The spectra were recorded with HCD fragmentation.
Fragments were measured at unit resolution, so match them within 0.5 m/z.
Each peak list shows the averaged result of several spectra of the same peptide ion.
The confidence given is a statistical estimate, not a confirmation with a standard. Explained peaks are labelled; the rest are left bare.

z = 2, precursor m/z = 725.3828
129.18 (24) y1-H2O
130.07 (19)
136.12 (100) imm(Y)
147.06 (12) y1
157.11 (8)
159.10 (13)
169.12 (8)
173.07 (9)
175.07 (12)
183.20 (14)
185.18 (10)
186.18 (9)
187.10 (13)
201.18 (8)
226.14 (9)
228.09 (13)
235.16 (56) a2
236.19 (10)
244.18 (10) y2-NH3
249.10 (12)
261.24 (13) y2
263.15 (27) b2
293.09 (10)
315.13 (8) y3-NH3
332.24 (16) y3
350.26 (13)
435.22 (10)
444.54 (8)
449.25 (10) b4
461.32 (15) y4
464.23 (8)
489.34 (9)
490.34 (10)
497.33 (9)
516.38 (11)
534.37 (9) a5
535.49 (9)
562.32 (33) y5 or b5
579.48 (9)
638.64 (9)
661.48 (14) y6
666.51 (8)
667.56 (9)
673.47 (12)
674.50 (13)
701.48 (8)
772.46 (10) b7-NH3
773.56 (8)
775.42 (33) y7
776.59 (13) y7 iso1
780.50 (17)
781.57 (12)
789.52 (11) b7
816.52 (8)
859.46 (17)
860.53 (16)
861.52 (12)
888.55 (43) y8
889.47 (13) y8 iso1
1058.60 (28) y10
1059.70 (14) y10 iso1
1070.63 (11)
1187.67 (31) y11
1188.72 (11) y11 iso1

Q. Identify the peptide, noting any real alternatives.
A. VYEGLLNVTEANK (prob. 99%)

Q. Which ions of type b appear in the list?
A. b2, b4 and b7.

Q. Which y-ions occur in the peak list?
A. y1, y2, y3, y4, y6, y7, y8, y10 and y11.

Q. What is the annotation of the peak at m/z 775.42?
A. The annotation at m/z 775.42 is y7, which stands for the last 7 residues (NVTEANK), charge 1+.